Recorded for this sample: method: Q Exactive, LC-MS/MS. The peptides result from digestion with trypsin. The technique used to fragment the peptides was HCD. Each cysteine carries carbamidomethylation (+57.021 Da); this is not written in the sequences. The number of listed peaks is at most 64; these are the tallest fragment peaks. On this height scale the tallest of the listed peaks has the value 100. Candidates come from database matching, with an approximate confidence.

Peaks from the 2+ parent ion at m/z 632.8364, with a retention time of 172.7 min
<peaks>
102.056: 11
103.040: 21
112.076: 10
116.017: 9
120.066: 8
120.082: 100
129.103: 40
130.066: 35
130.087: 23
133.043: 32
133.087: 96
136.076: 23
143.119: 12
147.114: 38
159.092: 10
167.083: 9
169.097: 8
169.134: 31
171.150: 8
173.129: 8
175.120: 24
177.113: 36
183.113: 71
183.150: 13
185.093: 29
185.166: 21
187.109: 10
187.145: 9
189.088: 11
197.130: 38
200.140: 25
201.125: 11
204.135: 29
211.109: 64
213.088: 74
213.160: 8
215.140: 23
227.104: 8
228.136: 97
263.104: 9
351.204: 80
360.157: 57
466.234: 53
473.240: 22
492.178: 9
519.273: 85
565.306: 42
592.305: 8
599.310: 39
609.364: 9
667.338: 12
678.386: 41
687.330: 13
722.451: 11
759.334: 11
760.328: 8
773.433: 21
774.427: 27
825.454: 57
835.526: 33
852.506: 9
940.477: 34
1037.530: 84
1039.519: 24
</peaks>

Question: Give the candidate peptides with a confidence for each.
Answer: LNPN(deam)FLVDFGK - very high, 99%

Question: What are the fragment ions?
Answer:
120.08  immonium F
129.10  y1-H2O
130.09  y1-NH3
147.11  y1
185.09  PN(deam)-CO internal
185.17  LV-CO internal
187.11  y2-NH3
200.14  a2
204.14  y2
211.11  b2-NH3
213.09  PN(deam) internal
213.16  LV internal
228.14  b2
263.10  N(deam)F internal
351.20  y3
360.16  PN(deam)F internal
466.23  y4
473.24  PN(deam)FL internal
519.27  y9 2+
565.31  y5
678.39  y6
825.45  y7
940.48  y8
1037.53  y9

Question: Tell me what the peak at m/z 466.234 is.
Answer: m/z 466.234 is assigned as y4, that is, the last 4 residues (DFGK), charge 1+.

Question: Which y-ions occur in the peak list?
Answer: y1, y2, y3, y4, y5, y6, y7, y8 and y9.